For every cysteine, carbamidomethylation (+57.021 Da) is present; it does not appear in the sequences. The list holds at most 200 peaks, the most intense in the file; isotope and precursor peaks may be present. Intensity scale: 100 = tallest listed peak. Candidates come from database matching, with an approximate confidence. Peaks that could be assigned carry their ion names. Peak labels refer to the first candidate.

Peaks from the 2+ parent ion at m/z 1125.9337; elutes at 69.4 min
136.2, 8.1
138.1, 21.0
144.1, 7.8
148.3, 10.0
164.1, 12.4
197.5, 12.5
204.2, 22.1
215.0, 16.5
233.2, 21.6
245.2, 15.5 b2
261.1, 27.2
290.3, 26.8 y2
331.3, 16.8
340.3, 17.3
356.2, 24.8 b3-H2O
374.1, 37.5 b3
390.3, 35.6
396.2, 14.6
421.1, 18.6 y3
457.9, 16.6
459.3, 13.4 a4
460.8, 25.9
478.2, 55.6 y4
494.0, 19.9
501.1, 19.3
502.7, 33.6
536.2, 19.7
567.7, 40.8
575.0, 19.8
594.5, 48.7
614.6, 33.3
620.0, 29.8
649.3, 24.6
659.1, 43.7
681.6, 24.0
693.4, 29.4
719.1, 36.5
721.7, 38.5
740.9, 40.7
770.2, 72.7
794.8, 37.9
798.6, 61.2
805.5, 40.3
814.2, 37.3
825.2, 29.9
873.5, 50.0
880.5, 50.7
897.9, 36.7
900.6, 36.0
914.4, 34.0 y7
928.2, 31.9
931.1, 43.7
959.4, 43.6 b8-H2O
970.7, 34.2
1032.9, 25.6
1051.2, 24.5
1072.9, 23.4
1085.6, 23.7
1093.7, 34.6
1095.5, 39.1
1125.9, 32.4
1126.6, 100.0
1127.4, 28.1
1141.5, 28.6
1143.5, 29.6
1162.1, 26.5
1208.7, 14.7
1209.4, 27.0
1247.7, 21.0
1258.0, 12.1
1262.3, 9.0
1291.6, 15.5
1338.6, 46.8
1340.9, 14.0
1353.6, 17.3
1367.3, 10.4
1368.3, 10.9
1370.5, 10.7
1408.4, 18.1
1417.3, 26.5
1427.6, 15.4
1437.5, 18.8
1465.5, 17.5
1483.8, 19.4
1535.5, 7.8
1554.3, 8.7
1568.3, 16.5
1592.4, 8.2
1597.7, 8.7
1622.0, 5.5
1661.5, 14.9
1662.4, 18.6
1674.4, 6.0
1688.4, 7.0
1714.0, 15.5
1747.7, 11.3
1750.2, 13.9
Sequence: MIEISNECM(+15.99)NVCEM(+15.99)GMDR (low); alternatively M(+15.99)IEISNECMNVCEM(+15.99)GMDR (very low); alternatively M(+15.99)IEISNECM(+15.99)NVCEMGMDR (very low)
The doubt is over which residue is modified.
Measured neutral mass: 2249.853 Da

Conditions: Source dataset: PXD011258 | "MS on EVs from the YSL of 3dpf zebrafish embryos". The sample was obtained from Danio rerio. Conditions of this sample: material: extracellular vesicles. Proteins were cut into peptides with trypsin. Fragmentation by HCD; spectra measured on LTQ Orbitrap. Fragments were measured at unit resolution, so match them within 0.5 m/z.